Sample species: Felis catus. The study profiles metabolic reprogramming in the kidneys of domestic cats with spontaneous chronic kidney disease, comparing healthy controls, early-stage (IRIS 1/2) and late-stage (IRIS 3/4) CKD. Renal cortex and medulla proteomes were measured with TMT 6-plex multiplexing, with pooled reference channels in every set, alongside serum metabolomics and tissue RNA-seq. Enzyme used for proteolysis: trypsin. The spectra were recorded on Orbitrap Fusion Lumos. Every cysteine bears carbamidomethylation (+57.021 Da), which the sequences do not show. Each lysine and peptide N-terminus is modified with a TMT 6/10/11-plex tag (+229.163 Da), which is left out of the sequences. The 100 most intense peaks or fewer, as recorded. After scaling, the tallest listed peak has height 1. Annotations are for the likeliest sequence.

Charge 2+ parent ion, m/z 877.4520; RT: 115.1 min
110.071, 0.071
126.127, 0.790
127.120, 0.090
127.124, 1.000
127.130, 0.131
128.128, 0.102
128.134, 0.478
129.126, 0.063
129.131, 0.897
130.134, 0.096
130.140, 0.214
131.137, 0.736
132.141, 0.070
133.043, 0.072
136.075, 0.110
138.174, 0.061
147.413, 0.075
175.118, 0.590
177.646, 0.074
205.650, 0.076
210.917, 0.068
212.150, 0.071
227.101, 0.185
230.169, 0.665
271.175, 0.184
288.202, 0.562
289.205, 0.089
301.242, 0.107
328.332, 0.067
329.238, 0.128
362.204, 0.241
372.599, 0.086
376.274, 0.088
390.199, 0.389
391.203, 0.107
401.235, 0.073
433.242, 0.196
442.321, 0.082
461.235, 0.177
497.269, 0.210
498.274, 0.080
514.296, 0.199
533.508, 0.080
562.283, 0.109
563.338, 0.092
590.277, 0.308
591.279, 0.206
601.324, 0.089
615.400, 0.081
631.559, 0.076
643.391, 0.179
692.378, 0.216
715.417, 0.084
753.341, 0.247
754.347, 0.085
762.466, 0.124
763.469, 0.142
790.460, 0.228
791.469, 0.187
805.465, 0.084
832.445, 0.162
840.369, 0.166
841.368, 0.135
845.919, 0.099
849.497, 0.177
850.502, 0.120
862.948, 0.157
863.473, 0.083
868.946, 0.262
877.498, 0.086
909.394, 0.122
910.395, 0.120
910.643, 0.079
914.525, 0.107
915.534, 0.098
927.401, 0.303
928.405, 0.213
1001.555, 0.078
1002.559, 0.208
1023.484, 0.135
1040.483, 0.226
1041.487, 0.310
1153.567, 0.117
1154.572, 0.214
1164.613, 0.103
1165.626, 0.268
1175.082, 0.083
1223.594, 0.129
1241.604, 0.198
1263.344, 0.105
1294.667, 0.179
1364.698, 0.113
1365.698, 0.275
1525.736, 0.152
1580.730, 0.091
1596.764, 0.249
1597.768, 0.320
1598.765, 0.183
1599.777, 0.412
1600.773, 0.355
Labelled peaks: 126.127 = reporter ion, 127.120 = reporter ion, 127.124 = reporter ion, 127.130 = reporter ion, 128.128 = reporter ion, 128.134 = reporter ion, 129.126 = reporter ion, 129.131 = reporter ion, 130.134 = reporter ion, 130.140 = reporter ion, 131.137 = reporter ion, 132.141 = reporter ion M+1, 133.043 = imm(C(cam)), 136.075 = imm(Y), 175.118 = y1, 227.101 = internal PE, 230.169 = tag ion, 271.175 = y2-NH3, 288.202 = y2, 289.205 = y2 M+1, 362.204 = a1, 390.199 = b1, 391.203 = b1 M+1, 401.235 = internal SSLL, 433.242 = a2, 461.235 = b2, 497.269 = y4-NH3, 498.274 = y4-NH3 M+1, 514.296 = y4, 562.283 = a3, 590.277 = b3, 591.279 = b3 M+1, 601.324 = y5, 753.341 = b4, 754.347 = b4 M+1, 840.369 = b5, 841.368 = b5 M+1, 909.394 = b6-H2O, 910.395 = b6-H2O M+1, 914.525 = y8, 915.534 = y8 M+1, 927.401 = b6, 928.405 = b6 M+1, 1001.555 = y9, 1040.483 = b7, 1153.567 = b8, 1164.613 = y10, 1364.698 = y12
Suggested sequence: CAEYSSLLSPELR (0.99)
Modifications: only the fixed ones
Mass error: -1.4 ppm
Cleavages seen: 11 of 12
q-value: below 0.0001
Protein: ADP-ribosyl cyclase/cyclic ADP-ribose hydrolase (BST1, A0ABI7YJ19)
Precursor neutral mass: 1752.889 Da
Residues the ladder does not order: P10-E11